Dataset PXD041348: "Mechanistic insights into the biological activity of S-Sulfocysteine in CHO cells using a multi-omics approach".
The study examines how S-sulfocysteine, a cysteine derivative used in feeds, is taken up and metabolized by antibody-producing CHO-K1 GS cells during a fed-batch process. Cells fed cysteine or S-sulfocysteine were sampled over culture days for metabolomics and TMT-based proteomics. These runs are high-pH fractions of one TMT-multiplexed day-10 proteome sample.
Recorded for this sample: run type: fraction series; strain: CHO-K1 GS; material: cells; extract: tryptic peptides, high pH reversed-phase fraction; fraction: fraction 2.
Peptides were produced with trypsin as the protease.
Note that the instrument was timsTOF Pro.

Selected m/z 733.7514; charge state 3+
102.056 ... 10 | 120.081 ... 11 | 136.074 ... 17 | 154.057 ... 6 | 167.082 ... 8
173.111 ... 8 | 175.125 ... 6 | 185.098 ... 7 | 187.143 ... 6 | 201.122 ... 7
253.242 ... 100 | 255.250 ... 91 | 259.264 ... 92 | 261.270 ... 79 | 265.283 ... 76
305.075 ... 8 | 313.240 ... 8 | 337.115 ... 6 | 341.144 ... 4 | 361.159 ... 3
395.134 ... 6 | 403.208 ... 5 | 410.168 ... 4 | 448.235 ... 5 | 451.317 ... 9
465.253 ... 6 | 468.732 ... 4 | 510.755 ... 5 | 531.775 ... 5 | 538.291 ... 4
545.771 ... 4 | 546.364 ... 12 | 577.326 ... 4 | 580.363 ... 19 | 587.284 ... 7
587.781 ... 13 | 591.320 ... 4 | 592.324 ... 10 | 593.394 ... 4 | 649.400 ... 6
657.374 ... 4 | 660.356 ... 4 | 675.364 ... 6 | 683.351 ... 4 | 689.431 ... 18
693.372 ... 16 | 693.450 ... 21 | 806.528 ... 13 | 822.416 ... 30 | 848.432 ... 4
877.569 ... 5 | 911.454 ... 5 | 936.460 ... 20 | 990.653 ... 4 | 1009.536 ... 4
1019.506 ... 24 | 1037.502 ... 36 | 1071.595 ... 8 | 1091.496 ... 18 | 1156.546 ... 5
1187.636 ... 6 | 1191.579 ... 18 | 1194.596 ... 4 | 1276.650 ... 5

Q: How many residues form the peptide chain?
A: It has 15 residues.

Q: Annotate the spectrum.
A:
* 451.317 = y(1) +K(+304.21)
* 580.363 = y(2) +E
* 693.450 = y(3) +L
* 806.528 = y(4) +L
* 877.569 = y(5) +A
* 990.653 = y(6) +L
* 546.364 = y(7)++ +T
* 689.431 = y(10)++ +NTA
* 592.324 = b(3) +(+304.21)-GTE
* 693.372 = b(4) +T
* 822.416 = b(5) +E
* 936.460 = b(6) +N
* 1037.502 = b(7) +T
* 675.364 = b(4)-H2O
* 1019.506 = b(7)-H2O
* 1091.496 = b(8)-NH3
* 1191.579 = b(9)-H2O
* 102.056 = imm. E

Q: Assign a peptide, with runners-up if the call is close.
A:
#1 (+304.21)-GTETENTATLALLEK(+304.21) | 99%

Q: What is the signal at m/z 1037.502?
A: Peak m/z 1037.502 -> b(7): the first 7 residues (GTETENT), charge 1+.